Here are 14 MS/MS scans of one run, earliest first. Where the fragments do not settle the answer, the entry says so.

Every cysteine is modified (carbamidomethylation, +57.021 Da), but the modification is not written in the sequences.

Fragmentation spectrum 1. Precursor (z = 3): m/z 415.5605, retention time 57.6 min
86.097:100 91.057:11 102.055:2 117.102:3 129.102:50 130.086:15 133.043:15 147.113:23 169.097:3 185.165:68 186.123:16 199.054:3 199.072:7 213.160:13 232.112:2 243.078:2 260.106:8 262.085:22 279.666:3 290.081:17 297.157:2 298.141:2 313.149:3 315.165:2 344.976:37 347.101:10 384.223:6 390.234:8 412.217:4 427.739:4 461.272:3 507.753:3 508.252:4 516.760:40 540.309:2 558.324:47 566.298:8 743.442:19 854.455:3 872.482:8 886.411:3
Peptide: LVCEGKPASGVK, probability 99%
PTMs: only the fixed ones
Error: +0.2 ppm
Cleavages seen: 8 of 11
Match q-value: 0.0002
Source protein: Transthyretin-like protein 2 (ttr-2, P34500)
Species: Caenorhabditis elegans
Marked peaks: immonium L/I (86.10), immonium E (102.06), y1-H2O (129.10), y1-NH3 (130.09), immonium C(cam) (133.04), y1 (147.11), internal PA (169.10), a2 (185.17), internal GK (186.12), b2 (213.16), internal VC-CO (232.11), internal VC (260.11), internal CE-CO (262.09), y6²⁺ (279.67), internal CE (290.08), internal EGK-H2O (297.16), internal PASG (313.15), internal EGK (315.17), internal CEG (347.10), internal KPAS (384.22), y4 (390.23), internal EGKP (412.22), y9-H2O²⁺ (427.74), y5 (461.27), y10-H2O²⁺ (507.75), y10-NH3²⁺ (508.25), y10²⁺ (516.76), y6-H2O (540.31), y6 (558.32), y11²⁺ (566.30), y8 (743.44), y9 (872.48)

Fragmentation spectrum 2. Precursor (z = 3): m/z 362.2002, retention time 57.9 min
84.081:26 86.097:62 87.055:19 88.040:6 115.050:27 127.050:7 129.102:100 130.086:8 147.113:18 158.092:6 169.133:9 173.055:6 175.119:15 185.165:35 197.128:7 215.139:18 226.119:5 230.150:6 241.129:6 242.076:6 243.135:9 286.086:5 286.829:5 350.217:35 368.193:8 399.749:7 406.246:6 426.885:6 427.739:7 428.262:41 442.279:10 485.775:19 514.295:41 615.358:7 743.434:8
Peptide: GGDGVTRPAVR, probability 99%
PTMs: none
Error: +0.2 ppm
Cleavages seen: 6 of 10
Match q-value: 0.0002
Source protein: CTP synthase (ctps-1, A0A8S4QD99)
Species: Caenorhabditis elegans
Marked peaks: a2 (87.06), immonium D (88.04), b2 (115.05), y1-NH3 (158.09), y1 (175.12), y6²⁺ (350.22), y7²⁺ (399.75), y8²⁺ (428.26), y4 (442.28), y9²⁺ (485.78)

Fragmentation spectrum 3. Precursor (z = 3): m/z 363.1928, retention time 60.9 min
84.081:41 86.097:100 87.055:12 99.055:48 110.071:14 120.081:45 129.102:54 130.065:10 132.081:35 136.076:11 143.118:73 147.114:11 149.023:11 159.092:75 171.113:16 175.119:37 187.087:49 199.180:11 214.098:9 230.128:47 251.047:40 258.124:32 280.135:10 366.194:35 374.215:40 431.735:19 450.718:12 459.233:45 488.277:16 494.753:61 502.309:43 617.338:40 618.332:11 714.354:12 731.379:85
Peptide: VAWNDKQAR, probability 99%
PTMs: none
Error: -0.4 ppm
Cleavages seen: 7 of 8
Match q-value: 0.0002
Source protein: Propionyl-CoA carboxylase alpha chain, mitochondrial (pcca-1, Q19842)
Species: Caenorhabditis elegans
Marked peaks: immonium K-NH3 (84.08), immonium N (87.06), a2 (143.12), immonium W (159.09), b2 (171.11), y1 (175.12), internal AW-CO (230.13), internal AW (258.12), y6²⁺ (366.19), y3 (374.22), y7-NH3²⁺ (450.72), y7²⁺ (459.23), y8²⁺ (494.75), y4 (502.31), y5 (617.34), b6 (714.35), y6 (731.38)

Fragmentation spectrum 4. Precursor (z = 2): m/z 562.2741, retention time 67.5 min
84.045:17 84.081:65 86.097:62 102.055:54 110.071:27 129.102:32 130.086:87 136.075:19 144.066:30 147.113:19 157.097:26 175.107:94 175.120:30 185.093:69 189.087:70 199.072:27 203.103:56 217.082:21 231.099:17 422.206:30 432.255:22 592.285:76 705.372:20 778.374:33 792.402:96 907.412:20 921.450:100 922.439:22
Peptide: TTESLCSVAR, probability 99%
PTMs: only the fixed ones
Error: -0.2 ppm
Cleavages seen: 6 of 9
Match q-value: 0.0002
Source protein: CABIT domain-containing protein (lin-24, Q17410)
Species: Caenorhabditis elegans
Marked peaks: immonium E-H2O (84.05), immonium L/I (86.10), immonium E (102.06), a2 (175.11), y1 (175.12), b2-H2O (185.09), internal ES-CO (189.09), internal ES-H2O (199.07), b2 (203.10), internal ES (217.08), internal TE (231.10), y4 (432.26), y5 (592.29), y6 (705.37), y7 (792.40), y8 (921.45)

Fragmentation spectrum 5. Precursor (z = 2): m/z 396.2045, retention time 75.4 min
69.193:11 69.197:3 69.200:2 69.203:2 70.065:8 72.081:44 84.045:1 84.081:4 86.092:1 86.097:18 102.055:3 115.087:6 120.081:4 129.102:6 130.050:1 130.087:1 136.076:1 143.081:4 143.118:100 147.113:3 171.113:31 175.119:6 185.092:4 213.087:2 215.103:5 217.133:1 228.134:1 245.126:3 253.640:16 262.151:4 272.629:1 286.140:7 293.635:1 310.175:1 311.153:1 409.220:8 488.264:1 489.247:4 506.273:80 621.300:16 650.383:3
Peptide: AVDPFSR, probability 99%
PTMs: none
Error: -3.7 ppm
Cleavages seen: 5 of 6
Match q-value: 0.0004
Source protein: Small ribosomal subunit protein eS1 (rps-3A, P48154)
Species: Caenorhabditis elegans
Marked peaks: immonium P (70.07), immonium V (72.08), immonium F (120.08), a2 (143.12), b2 (171.11), y1 (175.12), internal DP-CO (185.09), internal DP (213.09), internal VD (215.10), y2-NH3 (245.13), y4²⁺ (253.64), y2 (262.15), b3 (286.14), y5²⁺ (311.15), y3 (409.22), y4-H2O (488.26), y4-NH3 (489.25), y4 (506.27), y5 (621.30)

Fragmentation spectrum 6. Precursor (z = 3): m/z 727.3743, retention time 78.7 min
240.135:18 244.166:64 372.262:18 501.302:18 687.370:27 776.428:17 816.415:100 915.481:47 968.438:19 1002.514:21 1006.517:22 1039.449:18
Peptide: KLSVYNATEATSVEADEKPK, probability 90%
PTMs: none
Error: +0.1 ppm
Cleavages seen: 9 of 19
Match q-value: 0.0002
Source protein: K+/Cl-Cotransporter (kcc-2, H2KZC3)
Species: Caenorhabditis elegans
Marked peaks: y2 (244.17), y3 (372.26), y4 (501.30), y6 (687.37), b7 (776.43), y7 (816.42), y8 (915.48), y9 (1002.51), b9 (1006.52)

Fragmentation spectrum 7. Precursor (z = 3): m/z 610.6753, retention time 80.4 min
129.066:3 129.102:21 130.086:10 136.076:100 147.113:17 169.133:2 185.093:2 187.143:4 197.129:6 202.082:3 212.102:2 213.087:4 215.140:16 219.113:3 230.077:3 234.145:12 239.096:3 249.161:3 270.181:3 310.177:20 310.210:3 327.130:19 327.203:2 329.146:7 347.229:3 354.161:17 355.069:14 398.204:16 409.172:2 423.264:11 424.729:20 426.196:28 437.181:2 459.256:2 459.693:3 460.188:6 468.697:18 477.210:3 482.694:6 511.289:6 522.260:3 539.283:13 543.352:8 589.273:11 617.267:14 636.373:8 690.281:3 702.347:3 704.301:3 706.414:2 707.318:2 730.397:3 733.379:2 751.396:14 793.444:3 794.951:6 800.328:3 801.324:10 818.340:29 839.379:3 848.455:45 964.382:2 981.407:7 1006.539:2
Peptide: LEKDRLPANSYPVLSK, probability 90%
PTMs: none
Error: -0.3 ppm
Cleavages seen: 7 of 15
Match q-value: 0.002
Source protein: Acetyl-CoA carboxylase (pod-2, H2L0M0)
Species: Caenorhabditis elegans
Marked peaks: y1-H2O (129.10), y1-NH3 (130.09), immonium Y (136.08), y1 (147.11), a2 (215.14), y2 (234.15), internal PVL (310.21), y3 (347.23), y5 (543.35), y6 (706.41), y13²⁺ (730.40), y7 (793.44)

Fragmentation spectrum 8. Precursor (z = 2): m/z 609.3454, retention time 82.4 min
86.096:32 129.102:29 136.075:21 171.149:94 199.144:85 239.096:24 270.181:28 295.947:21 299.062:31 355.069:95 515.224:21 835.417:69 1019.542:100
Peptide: VVALSSSLTNAR, probability 90%
PTMs: none
Error: -1.1 ppm
Cleavages seen: 3 of 11
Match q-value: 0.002
Source protein: U5 small nuclear ribonucleoprotein 200 kDa helicase (snrp-200, Q9U2G0)
Species: Caenorhabditis elegans
Marked peaks: immonium L/I (86.10), a2 (171.15), b2 (199.14), b3 (270.18), y8 (835.42), y10 (1019.54)

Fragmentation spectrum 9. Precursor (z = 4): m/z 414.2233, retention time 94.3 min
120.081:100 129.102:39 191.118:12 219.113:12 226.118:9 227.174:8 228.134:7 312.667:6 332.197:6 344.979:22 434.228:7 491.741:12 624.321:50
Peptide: FALLNLDDKPQHSR, probability 90%
PTMs: none
Error: +0.4 ppm
Cleavages seen: 5 of 13
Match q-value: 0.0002
Source protein: K+/Cl-Cotransporter (kcc-2, H2KZC3)
Species: Caenorhabditis elegans
Marked peaks: immonium F (120.08), a2 (191.12), b2 (219.11), internal PQ (226.12), internal LL (227.17), internal LN (228.13), y5²⁺ (312.67), b3 (332.20), y7²⁺ (434.23), y8²⁺ (491.74), y5 (624.32)

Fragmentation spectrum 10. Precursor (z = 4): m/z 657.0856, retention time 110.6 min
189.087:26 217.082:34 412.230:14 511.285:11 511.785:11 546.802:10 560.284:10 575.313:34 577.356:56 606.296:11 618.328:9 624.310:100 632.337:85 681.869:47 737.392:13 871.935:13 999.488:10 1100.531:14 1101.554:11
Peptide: RVLAHPEFAAGNVYTDFIPDHQK, probability 99%
PTMs: none
Error: -0.1 ppm
Cleavages seen: 11 of 22
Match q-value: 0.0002
Source protein: Methylcrotonoyl-CoA carboxylase subunit alpha, mitochondrial (mccc-1, O45430)
Species: Caenorhabditis elegans
Marked peaks: internal TD-CO (189.09), internal TD (217.08), y3 (412.23), b9²⁺ (511.29), b9²⁺+i (511.79), b10²⁺ (546.80), b11²⁺ (575.31), b5 (577.36), y5-H2O (606.30), y5 (624.31), b12²⁺ (632.34), b13²⁺ (681.87), y6 (737.39), y8 (999.49), y9 (1100.53)

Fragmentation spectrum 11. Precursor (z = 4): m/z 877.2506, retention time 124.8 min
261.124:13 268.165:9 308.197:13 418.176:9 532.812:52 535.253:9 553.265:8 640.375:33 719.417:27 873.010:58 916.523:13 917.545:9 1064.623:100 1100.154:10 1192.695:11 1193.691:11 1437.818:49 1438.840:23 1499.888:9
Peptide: VNGPTTPLATDLKPAVVSPPIPYIPAGAKPPTGLR, probability 60%
Marked peaks: internal PY (261.12), internal PAV (268.17), internal PPI (308.20), y11²⁺ (532.81), b6-NH3 (553.27), y6 (640.38), y14²⁺ (719.42), y17²⁺ (873.01), y18²⁺ (916.52), y11 (1064.62), y14 (1437.82)

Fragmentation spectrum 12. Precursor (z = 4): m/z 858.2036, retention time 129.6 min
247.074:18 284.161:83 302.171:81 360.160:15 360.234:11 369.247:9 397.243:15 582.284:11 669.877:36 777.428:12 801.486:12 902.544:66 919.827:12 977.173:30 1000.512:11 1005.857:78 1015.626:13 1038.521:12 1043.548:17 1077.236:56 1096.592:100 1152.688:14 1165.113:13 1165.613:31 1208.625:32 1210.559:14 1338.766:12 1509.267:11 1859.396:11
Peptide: TVTISGDLNLSHPVNSIEVDGEHITTQIVGKR, probability 90%
PTMs: none
Error: -1.4 ppm
Cleavages seen: 12 of 31
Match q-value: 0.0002
Source protein: Propionyl-CoA carboxylase alpha chain, mitochondrial (pcca-1, Q19842)
Species: Caenorhabditis elegans
Marked peaks: b3-H2O (284.16), b3 (302.17), y3 (360.23), b4-H2O (397.24), y12²⁺ (669.88), y7 (801.49), y8 (902.54), y28³⁺ (1005.86), y9 (1015.63), y29³⁺ (1043.55), y30³⁺ (1077.24), y20²⁺ (1096.59), y10 (1152.69), y21²⁺ (1165.11), y21²⁺+i (1165.61), y22²⁺ (1208.63), y12 (1338.77)

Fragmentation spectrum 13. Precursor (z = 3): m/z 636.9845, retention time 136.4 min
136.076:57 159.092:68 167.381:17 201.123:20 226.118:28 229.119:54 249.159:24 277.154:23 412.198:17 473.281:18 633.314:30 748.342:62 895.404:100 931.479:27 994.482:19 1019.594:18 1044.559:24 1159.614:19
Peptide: LYVQPQWVFDCLNAR, probability 90%
PTMs: only the fixed ones
Error: -1.9 ppm
Cleavages seen: 6 of 14
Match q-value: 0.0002
Source protein: Pescadillo homolog (lpd-7, Q95Y89)
Species: Caenorhabditis elegans
Marked peaks: immonium Y (136.08), immonium W (159.09), internal QP (226.12), a2 (249.16), b2 (277.15), internal PQW (412.20), y4 (473.28), y5 (633.31), y6 (748.34), y7 (895.40), y8 (994.48)

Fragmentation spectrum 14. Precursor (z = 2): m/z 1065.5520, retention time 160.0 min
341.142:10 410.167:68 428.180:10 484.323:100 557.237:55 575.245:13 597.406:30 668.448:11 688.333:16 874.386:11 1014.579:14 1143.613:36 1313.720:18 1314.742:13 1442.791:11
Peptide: [Gln->pyro-Glu]-QTQSFLEGIESQMALPVLR, probability 99%
PTMs: cyclisation to pyroglutamate on the N-terminus
Error: +3.2 ppm
Cleavages seen: 11 of 18
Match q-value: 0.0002
Source protein: Eukaryotic translation initiation factor 3 subunit L (eif-3.L, Q95QW0)
Species: Caenorhabditis elegans
Marked peaks: b3 (341.14), b4-H2O (410.17), b4 (428.18), y4 (484.32), b5-H2O (557.24), b5 (575.25), y5 (597.41), y6 (668.45), b6 (688.33), b8 (874.39), y9 (1014.58), y10 (1143.61), y12 (1313.72), y13 (1442.79)

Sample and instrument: Biological source: Caenorhabditis elegans. The study asks how C. elegans encodes a learned salt concentration, and seeks neuronal targets of the kinase PKC-1. Neuron-specific proteins were biotinylated by pan-neuronal TurboID and enriched with streptavidin. Total and phosphopeptide profiles were then compared between pkc-1 loss-of-function mutants and worms expressing gain-of-function pkc-1 pan-neuronally, in triplicate. Young adult worms sonicated in PTS buffer; biotinylated proteins enriched on streptavidin agarose; reduced, alkylated, trypsin digested, detergent removed, C18 desalted. Sample details: material: whole animals, neuronal proteins labelled by TurboID; genotype: pkc-1(nj3) loss of function; pan-neuronal TurboID; time: young adult; extract: streptavidin-enriched proteins, total peptides. The protease here was trypsin. The measurements used Q Exactive HF as the mass spectrometer and HCD for fragmentation.